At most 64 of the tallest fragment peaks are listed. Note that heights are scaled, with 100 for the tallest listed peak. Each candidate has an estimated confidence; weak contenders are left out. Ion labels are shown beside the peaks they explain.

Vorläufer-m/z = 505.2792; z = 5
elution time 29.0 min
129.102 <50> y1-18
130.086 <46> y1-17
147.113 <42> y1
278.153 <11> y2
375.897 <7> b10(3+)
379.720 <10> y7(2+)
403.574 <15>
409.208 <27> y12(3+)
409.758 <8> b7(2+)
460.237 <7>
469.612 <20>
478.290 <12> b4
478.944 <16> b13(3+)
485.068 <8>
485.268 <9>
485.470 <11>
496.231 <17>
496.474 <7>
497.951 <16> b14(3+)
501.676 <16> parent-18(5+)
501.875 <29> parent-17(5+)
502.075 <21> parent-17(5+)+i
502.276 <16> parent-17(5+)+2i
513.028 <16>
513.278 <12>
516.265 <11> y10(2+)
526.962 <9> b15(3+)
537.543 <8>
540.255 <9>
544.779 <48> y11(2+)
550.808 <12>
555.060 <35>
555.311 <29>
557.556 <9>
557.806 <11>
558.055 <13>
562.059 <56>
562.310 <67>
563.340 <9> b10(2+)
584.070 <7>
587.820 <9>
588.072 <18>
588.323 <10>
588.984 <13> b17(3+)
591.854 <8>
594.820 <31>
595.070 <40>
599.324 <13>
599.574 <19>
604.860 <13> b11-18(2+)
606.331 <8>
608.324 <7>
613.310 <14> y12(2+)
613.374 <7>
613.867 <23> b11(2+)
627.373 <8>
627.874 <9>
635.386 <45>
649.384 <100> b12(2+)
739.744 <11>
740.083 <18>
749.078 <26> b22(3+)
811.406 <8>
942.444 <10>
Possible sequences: {"LRAHLARHVATAHGSGEGARPVMK": 0.90}
Formula: C107H180N40O29S
Theoretical neutral mass: 2521.3561 Da
Mass error: +1.4 ppm
Explained intensity: 47%
Cleavages seen: 11 of 23
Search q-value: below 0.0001
Protein match: Metastasis-associated protein MTA3 (LOC113504993, A0A7E5WRR6)
Position in protein: 502-525
Species: Trichoplusia ni

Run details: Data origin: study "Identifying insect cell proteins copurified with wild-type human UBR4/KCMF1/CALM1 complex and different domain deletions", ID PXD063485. Sample species: Trichoplusia ni. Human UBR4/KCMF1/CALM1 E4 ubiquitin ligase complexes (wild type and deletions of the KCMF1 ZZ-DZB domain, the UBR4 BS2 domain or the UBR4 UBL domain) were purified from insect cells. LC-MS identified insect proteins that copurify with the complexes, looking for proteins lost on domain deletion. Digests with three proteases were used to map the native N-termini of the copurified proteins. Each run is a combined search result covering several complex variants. The sample: strain: High Five cells; material: purified recombinant human UBR4/KCMF1/CALM1 complex with copurified insect proteins; extract: HisTrap affinity and size-exclusion purification. Proteins were proteolysed with trypsin. Instrument: Orbitrap Exploris 480, HCD.